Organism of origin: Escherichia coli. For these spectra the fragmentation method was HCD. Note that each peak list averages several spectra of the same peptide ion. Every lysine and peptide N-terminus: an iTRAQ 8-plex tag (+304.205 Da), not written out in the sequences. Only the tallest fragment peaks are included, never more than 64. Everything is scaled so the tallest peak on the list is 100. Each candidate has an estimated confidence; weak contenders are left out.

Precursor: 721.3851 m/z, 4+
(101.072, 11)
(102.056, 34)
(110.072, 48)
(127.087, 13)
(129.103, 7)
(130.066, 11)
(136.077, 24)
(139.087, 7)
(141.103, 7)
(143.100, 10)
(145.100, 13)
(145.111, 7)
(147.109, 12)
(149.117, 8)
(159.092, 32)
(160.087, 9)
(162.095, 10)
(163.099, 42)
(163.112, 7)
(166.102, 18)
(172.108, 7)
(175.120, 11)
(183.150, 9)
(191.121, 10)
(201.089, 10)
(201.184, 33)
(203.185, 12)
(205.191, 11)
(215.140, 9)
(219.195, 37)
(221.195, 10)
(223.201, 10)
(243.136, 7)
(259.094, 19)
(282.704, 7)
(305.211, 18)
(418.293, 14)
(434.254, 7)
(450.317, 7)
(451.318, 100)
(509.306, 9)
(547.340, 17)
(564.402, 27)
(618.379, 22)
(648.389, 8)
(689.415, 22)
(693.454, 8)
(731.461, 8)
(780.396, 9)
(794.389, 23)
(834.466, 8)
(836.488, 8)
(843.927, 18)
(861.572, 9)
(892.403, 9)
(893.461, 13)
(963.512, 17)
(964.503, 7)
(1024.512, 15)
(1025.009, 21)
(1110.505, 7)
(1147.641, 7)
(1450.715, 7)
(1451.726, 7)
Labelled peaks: [(102.056, "E immonium"), (110.072, "H immonium"), (159.092, "W immonium"), (282.704, "y2(2+)"), (305.211, "whole tag"), (418.293, "b1"), (451.318, "y1"), (547.340, "b2"), (564.402, "y2"), (648.389, "b3"), (693.454, "y3"), (794.389, "b10(2+)"), (834.466, "b4"), (843.927, "b11(2+)"), (893.461, "b12(2+)"), (963.512, "b5"), (964.503, "b5 M+1"), (1024.512, "b14(2+)"), (1025.009, "b14(2+) M+1"), (1450.715, "b9"), (1451.726, "b9 M+1")]
Peptide candidates: {"LETWEWETAHVVFDAAELK": "confident, 99%"}
Modified residues: only the fixed ones; Chemical formula: C120[13C]14H200N30[15N]2O38; Calculated monoisotopic mass: 2881.5112 Da; Share of listed intensity explained: 46%; Source protein: 3-demethoxyubiquinol 3-hydroxylase (ubiF, P75728); Residues: 83-101; Order taken from the database: W6-A9, F13-D14